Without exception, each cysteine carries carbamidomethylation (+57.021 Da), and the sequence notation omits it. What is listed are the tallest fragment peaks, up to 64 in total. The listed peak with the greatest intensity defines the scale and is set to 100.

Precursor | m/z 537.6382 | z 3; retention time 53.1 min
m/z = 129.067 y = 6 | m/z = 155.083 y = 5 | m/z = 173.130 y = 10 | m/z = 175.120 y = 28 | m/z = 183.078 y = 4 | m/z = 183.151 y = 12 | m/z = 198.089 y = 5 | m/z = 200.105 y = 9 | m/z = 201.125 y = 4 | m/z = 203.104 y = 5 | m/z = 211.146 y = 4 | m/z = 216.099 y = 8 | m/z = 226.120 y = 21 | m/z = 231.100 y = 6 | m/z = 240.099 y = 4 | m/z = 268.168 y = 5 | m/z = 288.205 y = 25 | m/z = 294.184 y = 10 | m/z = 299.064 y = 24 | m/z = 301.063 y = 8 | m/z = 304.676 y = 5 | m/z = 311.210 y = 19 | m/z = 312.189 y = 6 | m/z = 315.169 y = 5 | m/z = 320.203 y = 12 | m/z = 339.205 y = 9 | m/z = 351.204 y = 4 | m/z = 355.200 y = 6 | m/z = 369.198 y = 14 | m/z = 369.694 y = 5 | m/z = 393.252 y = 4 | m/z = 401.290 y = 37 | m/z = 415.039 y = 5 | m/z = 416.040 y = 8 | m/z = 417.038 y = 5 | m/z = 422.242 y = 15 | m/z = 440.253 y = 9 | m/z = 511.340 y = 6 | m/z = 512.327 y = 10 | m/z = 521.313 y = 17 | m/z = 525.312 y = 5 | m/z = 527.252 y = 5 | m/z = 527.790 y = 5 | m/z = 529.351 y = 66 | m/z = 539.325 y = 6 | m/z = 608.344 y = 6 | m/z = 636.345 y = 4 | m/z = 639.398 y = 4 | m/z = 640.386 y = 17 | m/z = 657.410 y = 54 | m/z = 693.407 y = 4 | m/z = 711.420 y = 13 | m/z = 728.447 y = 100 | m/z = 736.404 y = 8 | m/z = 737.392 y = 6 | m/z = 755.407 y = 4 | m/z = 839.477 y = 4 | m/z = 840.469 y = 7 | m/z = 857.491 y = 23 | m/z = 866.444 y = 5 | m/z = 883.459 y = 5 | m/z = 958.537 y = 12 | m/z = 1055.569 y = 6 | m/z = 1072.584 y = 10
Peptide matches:
#1 AGPLTVNTEAQQLLR | 0.99
Modifications: none; Molecular formula: C69H119N21O23; Theoretical neutral mass: 1609.8788 Da; Precursor error: +8.7 ppm; Matched intensity: 79%; Protein: Forkhead box protein J1 (FOXJ1, Q92949); Protein positions: 238-252
Peak labels: 129.067 is b2; 155.083 is internal GP; 173.130 is internal TV-CO; 175.120 is y1; 183.151 is internal PL-CO; 198.089 is internal NT-H2O; 200.105 is internal AQ; 201.125 is internal TV; 203.104 is internal TE-CO; 211.146 is internal PL; 216.099 is internal NT; 226.120 is b3; 231.100 is internal TE; 268.168 is internal GPL; 288.205 is y2; 311.210 is a4; 315.169 is internal TVN; 339.205 is b4; 401.290 is y3; 422.242 is b5-H2O; 440.253 is b5; 511.340 is y4-H2O; 512.327 is y4-NH3; 521.313 is b6-H2O; 527.790 is y9-H2O^2+; 529.351 is y4; 539.325 is b6; 636.345 is b7-NH3; 640.386 is y5-NH3; 657.410 is y5; 711.420 is y6-NH3; 728.447 is y6; 736.404 is b8-H2O; 737.392 is b8-NH3; 839.477 is y7-H2O; 840.469 is y7-NH3; 857.491 is y7; 883.459 is b9; 958.537 is y8; 1072.584 is y9

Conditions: Species sampled: Homo sapiens. The sample was digested using trypsin. The peptide ions were fragmented by HCD.